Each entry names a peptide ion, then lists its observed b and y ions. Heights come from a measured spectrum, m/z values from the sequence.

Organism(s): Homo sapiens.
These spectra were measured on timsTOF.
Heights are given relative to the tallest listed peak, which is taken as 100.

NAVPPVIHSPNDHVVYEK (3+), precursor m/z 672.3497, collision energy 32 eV
285.156	82 b3
382.208	92 b4
439.219	41 y3
538.287	55 y4
817.420	100 y14++
865.947	62 y15++
870.447	43 b16++
915.481	74 y16++
1100.537	54 y9

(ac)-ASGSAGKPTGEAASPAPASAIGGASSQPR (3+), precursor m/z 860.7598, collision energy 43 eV
272.172	17 y2
345.140	76 b4
416.178	30 b5
473.199	27 b6
487.262	41 y4
493.233	32 b11++
528.751	58 b12++
564.270	55 b13++
574.294	39 y5
599.812	75 y13++
601.294	28 b7
607.786	51 b14++
635.331	48 y14++
645.331	21 y6
683.857	100 y15++
691.831	38 b16++
702.353	91 y7
727.373	72 y16++
759.374	67 y8
762.892	28 y17++
799.394	17 b9
856.416	30 b10
862.932	34 y19++
872.458	39 y9
943.496	45 y10
985.458	55 b11
1030.528	24 y11
1056.496	23 b12
1083.051	20 y24++
1101.565	36 y12
1127.533	24 b13
1198.617	31 y13
1214.565	16 b14
1234.112	52 y28++
1269.655	33 y14
1366.707	25 y15
1382.655	26 b16
1550.745	15 b18

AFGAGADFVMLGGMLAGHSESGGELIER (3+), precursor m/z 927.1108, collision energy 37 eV
219.113	70 b2
276.134	64 b3
347.171	58 b4
404.193	88 b5
475.230	55 b6
590.257	61 b7
671.323	73 y13++
737.325	41 b8
836.394	71 b9
850.407	84 y17++
906.949	42 y18++
967.434	36 b10
972.469	70 y19++
1022.004	56 y20++
1080.518	65 b11
1095.538	79 y21++
1125.501	71 b24++
1153.051	52 y22++
1194.561	46 b13
1217.080	38 y24++
1252.599	68 y25++
1281.110	76 y26++
1303.107	100 b27++

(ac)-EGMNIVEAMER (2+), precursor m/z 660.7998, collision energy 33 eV
229.082	24 b2
304.162	11 y2
435.202	34 y3
474.165	44 b4
506.239	21 y4
587.249	29 b5
635.282	60 y5
686.318	25 b6
734.350	100 y6
815.360	18 b7
847.434	27 y7
961.477	26 y8
1092.518	51 y9